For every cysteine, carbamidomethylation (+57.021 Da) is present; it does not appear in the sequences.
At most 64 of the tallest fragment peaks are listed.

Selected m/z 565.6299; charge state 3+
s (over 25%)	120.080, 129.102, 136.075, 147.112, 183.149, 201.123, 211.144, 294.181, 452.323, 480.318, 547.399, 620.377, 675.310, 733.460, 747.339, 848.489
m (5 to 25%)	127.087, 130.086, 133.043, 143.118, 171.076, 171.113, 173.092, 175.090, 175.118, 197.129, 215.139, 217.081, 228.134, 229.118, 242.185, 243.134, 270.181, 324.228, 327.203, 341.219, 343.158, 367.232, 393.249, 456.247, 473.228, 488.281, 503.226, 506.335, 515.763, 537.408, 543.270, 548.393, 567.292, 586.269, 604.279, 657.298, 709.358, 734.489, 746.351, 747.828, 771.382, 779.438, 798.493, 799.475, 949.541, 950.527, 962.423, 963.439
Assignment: MGDKATAATDLNLVFK [very high, 99%]
Elemental formula: C74H123N19O24S | Theoretical neutral mass: 1693.8709 Da | Mass error: -1.8 ppm | Share of listed intensity explained: 42% | Bonds covered: 11 of 15 | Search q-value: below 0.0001 | Observed mass: 1693.868 Da
Labelled peaks: y(1)-18 at 129.102, immonium F at 120.080, y(2) at 294.181, y(1) at 147.112, y(7) at 848.489, b(7) at 675.310, y(6) at 733.460, y(5) at 620.377, y(8) at 949.541, y(6)^2 at 367.232, b(8) at 746.351, y(3) at 393.249, y(1)-17 at 130.086, b(10) at 962.423, int DLNL at 456.247, b(6)-18 at 586.269, b(7)-18 at 657.298, int DLN at 343.158, y(3)^2 at 197.129, int NLV at 327.203, y(4) at 506.335, int LNL at 341.219, b(5) at 503.226, b(6) at 604.279

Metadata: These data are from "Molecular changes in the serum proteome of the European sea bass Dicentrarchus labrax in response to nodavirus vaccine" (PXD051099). organism=Dicentrarchus labrax. Recorded for this sample: material: blood serum. Proteolysis: trypsin. MS used: Orbitrap Exploris 480.